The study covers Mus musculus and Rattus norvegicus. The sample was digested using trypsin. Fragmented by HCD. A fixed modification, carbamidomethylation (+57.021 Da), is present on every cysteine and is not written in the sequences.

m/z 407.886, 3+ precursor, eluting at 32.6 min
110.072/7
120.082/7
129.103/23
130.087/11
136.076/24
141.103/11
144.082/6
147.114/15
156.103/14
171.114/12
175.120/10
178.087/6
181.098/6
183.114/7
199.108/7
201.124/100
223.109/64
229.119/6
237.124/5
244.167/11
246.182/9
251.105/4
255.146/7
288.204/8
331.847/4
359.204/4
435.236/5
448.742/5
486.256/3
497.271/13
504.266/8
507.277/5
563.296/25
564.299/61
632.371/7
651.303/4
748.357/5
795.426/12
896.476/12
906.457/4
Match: DIPTYKEEVK
Match confidence: 0.99
Theoretical neutral mass: 1220.6289 Da
Explained intensity: 51%
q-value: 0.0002
Measured neutral mass: 1220.636 Da
Order not shown by the fragments: D1-I2
Identified fragments: y1 (147.11); y2 (246.18); y4 (504.27); y5 (632.37); y6 (795.43); y7 (896.48); y7^2 (448.74); y8^2 (497.27); y8^3 (331.85); b2 (229.12); y1-H2O (129.10); y1-NH3 (130.09); y4-H2O (486.26); a2 (201.12); internal PT-CO (171.11); internal PT-H2O (181.10); internal PT (199.11); internal PTYKEE (748.36); imm(Y) (136.08)